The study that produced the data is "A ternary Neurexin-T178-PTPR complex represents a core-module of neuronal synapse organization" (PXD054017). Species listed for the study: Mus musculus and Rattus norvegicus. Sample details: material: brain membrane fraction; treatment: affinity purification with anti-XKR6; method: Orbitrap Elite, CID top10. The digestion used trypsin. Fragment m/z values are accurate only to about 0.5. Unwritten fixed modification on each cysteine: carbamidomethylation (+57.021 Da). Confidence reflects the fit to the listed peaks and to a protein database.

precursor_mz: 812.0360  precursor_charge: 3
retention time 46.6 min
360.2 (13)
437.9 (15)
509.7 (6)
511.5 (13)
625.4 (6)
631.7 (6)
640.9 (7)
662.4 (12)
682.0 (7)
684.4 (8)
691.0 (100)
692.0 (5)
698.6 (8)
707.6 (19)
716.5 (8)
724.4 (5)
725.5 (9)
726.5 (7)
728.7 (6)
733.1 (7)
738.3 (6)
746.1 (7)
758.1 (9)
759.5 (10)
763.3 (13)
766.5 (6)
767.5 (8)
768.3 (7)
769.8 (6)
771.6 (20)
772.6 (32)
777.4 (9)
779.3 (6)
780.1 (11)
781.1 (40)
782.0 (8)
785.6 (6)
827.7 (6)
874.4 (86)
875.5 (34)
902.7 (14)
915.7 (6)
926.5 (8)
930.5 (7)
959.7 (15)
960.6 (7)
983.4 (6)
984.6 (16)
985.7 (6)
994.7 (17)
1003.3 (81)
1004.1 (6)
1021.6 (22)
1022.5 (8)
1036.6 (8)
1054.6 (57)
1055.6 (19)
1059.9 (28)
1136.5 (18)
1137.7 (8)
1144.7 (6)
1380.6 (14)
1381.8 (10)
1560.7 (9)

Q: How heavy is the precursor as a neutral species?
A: Take the m/z, subtract 1.00728, multiply what remains by 3, and you get 2433.086 Da.

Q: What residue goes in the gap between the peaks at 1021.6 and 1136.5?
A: Difference 114.9, in line with aspartate (D) (residue mass 115.0).

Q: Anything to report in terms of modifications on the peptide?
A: Nope.

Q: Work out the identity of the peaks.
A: 662.4 (y6); 777.4 (y7 +D); 874.4 (y8 +P); 437.9 (y8 2+); 1021.6 (y9 +F); 511.5 (y9 2+); 1136.5 (y10 +D); 1380.6 (y12 +PF); 691.0 (y12 2+); 902.7 (y16 2+); 959.7 (y17 2+ +N); 1003.3 (y18 2+ +S); 1059.9 (y19 2+ +I); 926.5 (b10); 1054.6 (b11 +Q); 707.6 (b14 2+ +PFD); 1560.7 (b15 +F); 781.1 (b15 2+); 682.0 (y12-H2O 2+); 1036.6 (b11-H2O); 640.9 (b13-H2O 2+); 698.6 (b14-H2O 2+); 875.5 (y8 iso1); 1022.5 (y9 iso1); 1055.6 (b11 iso1); 1137.7 (y10 iso1); 1381.8 (y12 iso1)

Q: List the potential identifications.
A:
* AGSTISNSHAQPFDFPDDSQNAK	99%

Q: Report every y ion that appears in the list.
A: y6, y7, y8, y9, y10, y12, y16, y17, y18 and y19.

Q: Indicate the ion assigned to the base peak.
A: The ion observed at m/z 691.0 is y12 2+. It represents the last 12 residues (PFDFPDDSQNAK), charge 2+.

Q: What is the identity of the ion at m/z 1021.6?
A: Peak at m/z 1021.6, assigned y9: the last 9 residues (FPDDSQNAK), charge 1+.